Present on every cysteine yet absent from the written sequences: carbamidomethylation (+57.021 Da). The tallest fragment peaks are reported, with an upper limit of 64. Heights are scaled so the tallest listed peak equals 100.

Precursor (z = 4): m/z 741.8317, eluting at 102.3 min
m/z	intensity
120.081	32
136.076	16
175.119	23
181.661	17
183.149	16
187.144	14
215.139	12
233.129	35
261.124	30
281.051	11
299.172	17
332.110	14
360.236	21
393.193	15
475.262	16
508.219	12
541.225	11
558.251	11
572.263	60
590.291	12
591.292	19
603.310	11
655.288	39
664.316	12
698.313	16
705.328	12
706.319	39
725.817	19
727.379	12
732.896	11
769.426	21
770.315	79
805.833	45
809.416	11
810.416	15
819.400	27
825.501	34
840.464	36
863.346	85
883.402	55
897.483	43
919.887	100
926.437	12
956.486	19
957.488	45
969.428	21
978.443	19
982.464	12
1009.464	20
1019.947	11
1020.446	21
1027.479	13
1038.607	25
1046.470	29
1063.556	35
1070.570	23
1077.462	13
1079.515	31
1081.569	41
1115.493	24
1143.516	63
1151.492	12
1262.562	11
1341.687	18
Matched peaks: 175.119: y1 +R, 360.236: y3 +GK, 475.262: y4 +D, 590.291: y5 +D, 978.443: y8 +CLD, 1115.493: y9 +H, 558.251: y9^2, 1262.562: y10 +F, 725.817: y12^2 +GM, 805.833: y13^2 +C, 863.346: y14^2 +D, 919.887: y15^2 +I, 969.428: y16^2 +V, 1019.947: y17^2 +T, 1077.462: y18^2 +D, 215.139: b2 +LT, 926.437: b9, 1027.479: b10 +T, 1009.464: b10-H2O, 187.144: a2, 120.081: F immonium, 136.076: Y immonium, 1020.446: y17^2+i
Call: LTGYTGAFDTVIDCGMFHCLDDDGKR
Confidence: high
Lower-ranked matches: none close
PTMs: only the fixed ones
Calculated mass: 2963.2888 Da
Share of listed intensity explained: 34%
Source protein: Transferase (Rv1377c, P71805)
Position in protein: 104-129

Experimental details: Sample source (organism): Mycobacterium tuberculosis H37Rv. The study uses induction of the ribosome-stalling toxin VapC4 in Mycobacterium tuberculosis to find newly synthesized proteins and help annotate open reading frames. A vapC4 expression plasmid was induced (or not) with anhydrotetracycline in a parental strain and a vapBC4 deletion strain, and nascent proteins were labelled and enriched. The protein sample was treated with trypsin for digestion. The mass spectrometer was Orbitrap Eclipse.